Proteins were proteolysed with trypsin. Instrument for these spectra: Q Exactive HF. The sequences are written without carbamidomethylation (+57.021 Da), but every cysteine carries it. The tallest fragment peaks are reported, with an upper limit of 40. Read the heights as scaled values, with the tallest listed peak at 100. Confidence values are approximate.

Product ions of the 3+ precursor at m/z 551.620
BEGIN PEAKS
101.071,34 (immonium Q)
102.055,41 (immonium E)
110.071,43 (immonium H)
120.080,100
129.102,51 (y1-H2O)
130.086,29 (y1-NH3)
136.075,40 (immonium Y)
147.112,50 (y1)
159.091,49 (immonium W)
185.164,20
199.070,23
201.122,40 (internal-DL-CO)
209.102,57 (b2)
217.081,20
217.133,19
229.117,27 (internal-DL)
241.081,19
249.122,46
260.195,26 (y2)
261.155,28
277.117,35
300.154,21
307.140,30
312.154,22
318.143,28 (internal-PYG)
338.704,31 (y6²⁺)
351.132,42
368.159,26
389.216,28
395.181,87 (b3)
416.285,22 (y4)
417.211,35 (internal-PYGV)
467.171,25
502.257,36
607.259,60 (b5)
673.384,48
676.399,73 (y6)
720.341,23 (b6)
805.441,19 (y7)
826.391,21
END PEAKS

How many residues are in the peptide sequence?
Its length is 14 residues.

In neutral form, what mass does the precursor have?
Applying (m/z − 1.00728) × 3 yields 1651.838 Da.

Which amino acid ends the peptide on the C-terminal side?
Lysine (K).

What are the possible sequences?
AHWPDLQEPYGVIK, probability 99%

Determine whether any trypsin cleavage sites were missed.
Zero.

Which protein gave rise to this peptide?
CD109 antigen (LOC116299474, A0A6P8I7L3, Actinia tenebrosa), residues 173 to 186.

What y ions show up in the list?
y1, y2, y4, y6 and y7.